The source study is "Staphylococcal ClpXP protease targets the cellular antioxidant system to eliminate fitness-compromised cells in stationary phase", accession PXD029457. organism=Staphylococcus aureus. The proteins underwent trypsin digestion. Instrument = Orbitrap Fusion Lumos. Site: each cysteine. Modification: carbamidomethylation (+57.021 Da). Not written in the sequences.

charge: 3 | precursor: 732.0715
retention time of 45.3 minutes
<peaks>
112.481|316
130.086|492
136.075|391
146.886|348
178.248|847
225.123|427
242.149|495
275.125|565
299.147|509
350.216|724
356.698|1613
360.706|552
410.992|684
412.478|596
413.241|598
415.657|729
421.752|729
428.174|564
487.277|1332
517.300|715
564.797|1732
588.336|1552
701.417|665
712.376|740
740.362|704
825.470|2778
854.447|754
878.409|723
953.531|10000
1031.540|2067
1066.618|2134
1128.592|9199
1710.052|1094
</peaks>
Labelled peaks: 517.300: y4; 588.336: y5; 701.417: y6; 1031.540: y9; 1128.592: y10; 564.797: y10 2+; 350.216: b3; 487.277: b4; 356.698: b6 2+; 825.470: b7; 413.241: b7 2+; 953.531: b8; 1066.618: b9; 130.086: y1-NH3; 242.149: int QI; 275.125: int HH
Candidate sequences:
  IVHHPQIQIPSDQIAQLEK: almost certain, 99%
Chemical formula: C98H160N28O29
Error: +0.9 ppm
Explained intensity: 77%
Backbone bonds with an ion: 10 of 18
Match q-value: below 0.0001
Precursor neutral mass: 2193.193 Da
Residues whose order the peaks leave open: I1-H3, P5-Q6, S11-Q13, Q16-K19